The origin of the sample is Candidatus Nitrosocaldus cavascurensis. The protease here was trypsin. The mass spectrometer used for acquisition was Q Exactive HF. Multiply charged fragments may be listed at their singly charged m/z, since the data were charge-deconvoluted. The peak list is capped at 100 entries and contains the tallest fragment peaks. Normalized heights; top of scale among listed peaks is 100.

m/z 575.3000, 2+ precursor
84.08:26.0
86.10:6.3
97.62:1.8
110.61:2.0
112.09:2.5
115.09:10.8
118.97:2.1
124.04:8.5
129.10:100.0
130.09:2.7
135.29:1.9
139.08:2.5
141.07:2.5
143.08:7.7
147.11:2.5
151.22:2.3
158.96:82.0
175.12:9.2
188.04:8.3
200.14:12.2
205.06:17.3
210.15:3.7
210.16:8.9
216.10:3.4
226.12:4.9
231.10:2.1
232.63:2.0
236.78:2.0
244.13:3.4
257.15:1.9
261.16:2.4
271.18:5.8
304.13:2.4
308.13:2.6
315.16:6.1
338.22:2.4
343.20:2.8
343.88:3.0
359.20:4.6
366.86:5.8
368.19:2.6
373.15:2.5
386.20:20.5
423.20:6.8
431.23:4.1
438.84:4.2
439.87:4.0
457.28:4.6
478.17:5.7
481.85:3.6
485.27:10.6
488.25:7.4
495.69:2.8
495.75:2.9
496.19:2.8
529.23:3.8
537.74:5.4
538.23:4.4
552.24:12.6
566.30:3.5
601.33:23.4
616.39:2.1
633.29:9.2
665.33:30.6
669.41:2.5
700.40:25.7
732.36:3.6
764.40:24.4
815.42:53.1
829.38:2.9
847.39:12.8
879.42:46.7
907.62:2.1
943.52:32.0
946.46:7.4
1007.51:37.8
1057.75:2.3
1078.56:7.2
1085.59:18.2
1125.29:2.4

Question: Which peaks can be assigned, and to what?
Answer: 175.12 is y1+ +R, 423.20 is y3+ +TM(ox), 552.24 is y4+ +E, 665.33 is y5+ +L, 764.40 is y6+ +V, 879.42 is y7+ +D, 1007.51 is y8+ +K, 1078.56 is y9+ +A, 143.08 is b2+ +AA, 271.18 is b3+ +K, 386.20 is b4+ +D, 485.27 is b5+ +V, 488.25 is b9++, 359.20 is y3-CH4SO+, 601.33 is y5-CH4SO+, 700.40 is y6-CH4SO+, 815.42 is y7-CH4SO+, 943.52 is y8-CH4SO+, 495.75 is y8-NH3++, 368.19 is b4-H2O+, 115.09 is a2+, 457.28 is a5+, 566.30 is precursor-H2O++, 343.20 is KDV internal, 84.08 is imm K-NH3, 86.10 is imm L/I, 112.09 is imm R-NH3

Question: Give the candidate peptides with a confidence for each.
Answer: AAKDVLETM(ox)R
Probability: 0.99

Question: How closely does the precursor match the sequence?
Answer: The deviation from the calculated m/z of 575.3003 is -0.4 ppm.

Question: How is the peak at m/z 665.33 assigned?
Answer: Identity of m/z 665.33: y5+ - the last 5 residues (LETMR), charge 1+.

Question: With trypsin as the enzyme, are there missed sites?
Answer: Number missed: 1, directly after K3.

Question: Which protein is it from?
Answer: A-type ATP synthase subunit I (NCAV_0070, A0A2K5ANQ4), residues 270 to 279.